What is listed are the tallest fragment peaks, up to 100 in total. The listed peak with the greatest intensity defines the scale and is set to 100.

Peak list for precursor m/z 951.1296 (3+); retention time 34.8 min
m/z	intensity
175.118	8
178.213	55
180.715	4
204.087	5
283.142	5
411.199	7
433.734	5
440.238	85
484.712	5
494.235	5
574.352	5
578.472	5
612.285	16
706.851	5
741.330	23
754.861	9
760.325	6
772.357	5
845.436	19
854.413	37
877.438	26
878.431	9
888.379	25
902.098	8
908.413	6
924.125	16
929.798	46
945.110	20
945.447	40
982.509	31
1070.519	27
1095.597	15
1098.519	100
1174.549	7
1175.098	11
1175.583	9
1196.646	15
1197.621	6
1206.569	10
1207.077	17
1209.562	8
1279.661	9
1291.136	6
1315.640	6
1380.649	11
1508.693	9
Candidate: SGQSEDRQPLPGQQM[+15.9949]TLKIEGDHGAR, 99%
Modified residues: oxidation on M15
Formula: C116H191N39O43S
Calculated monoisotopic mass: 2850.3679 Da
Precursor error: -0.3 ppm
Share of listed intensity explained: 73%
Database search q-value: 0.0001
Stretches of unproven order: S1-R7, P9-L10, P11-Q13, G21-D22, H23-A25
Fragment assignments: 175.118 (y1+); 440.238 (y4+); 612.285 (y6+); 741.330 (y7+); 854.413 (y8+); 982.509 (y9+); 1095.597 (y10+); 1196.646 (y11+); 877.438 (y16++); 760.325 (b7+); 888.379 (b8+); 1098.519 (b10+); 1380.649 (b13+); 1508.693 (b14+); 754.861 (b14++); 1206.569 (b22++); 845.436 (y16-CH4SO++); 484.712 (b9-NH3++); 1070.519 (a10+); 929.798 (precursor-CH4SO+++); 945.447 (precursor-NH3+++); 283.142 (internal PGQ); 411.199 (internal PGQQ); 1207.077 (b22++ iso1)

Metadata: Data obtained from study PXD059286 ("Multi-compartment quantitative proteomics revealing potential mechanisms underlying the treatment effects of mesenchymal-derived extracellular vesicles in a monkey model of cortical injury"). The origin of the sample is Macaca mulatta. Experimental condition: material: depleted plasma; health: cortical injury of primary motor cortex; time: 14 days after injury (before second infusion). Cleavage enzyme: trypsin. Spectra were acquired by HCD fragmentation; the instrument was Orbitrap Fusion Lumos.